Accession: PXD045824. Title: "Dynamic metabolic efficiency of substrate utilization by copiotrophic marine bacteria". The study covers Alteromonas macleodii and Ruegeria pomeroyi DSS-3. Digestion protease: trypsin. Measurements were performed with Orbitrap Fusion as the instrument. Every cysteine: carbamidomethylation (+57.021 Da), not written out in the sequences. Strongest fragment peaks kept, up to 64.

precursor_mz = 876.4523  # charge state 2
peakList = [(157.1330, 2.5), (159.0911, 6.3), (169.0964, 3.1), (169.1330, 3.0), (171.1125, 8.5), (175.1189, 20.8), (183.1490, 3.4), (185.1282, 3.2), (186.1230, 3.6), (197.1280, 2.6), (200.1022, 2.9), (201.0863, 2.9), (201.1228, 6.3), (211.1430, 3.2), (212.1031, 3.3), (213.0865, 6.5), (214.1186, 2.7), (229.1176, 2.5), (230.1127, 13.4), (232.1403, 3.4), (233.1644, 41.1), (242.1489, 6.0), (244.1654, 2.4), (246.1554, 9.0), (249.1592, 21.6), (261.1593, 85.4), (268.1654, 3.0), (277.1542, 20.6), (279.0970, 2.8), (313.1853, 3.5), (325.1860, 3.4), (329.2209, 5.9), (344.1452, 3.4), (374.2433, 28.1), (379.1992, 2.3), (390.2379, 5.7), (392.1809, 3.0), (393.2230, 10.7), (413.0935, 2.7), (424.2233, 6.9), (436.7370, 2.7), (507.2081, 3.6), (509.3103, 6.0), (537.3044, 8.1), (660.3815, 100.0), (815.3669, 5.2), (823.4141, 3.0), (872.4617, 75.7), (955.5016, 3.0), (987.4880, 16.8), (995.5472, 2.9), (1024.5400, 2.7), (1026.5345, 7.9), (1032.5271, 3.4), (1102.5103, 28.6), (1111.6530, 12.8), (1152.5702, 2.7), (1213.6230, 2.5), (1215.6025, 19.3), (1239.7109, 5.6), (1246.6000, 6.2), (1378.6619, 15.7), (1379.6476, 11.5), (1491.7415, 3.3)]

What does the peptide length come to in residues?
The peptide has 15 residues.

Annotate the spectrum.
int(PA) (169.0964), int(AV) (171.1125), y1 (175.1189), int(LD-CO) (201.1228), int(DP) (213.0865), int(LD) (229.1176), a2 (233.1644), y2 (246.1554), int(LY-CO) (249.1592), b2 (261.1593), int(PAV) (268.1654), int(LY) (277.1542), int(LDD) (344.1452), b3 (374.2433), y7-H2O++ (379.1992), int(LYL) (390.2379), int(YLD) (392.1809), y3 (393.2230), int(FLY) (424.2233), y8++ (436.7370), int(YLDD) (507.2081), a4 (509.3103), b4 (537.3044), y6 (660.3815), y8 (872.4617), y9 (987.4880), y10 (1102.5103), y11 (1215.6025), y12 (1378.6619), y13 (1491.7415)

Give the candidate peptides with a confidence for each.
LFLYLDDPDPAVFAR (confidence 99%)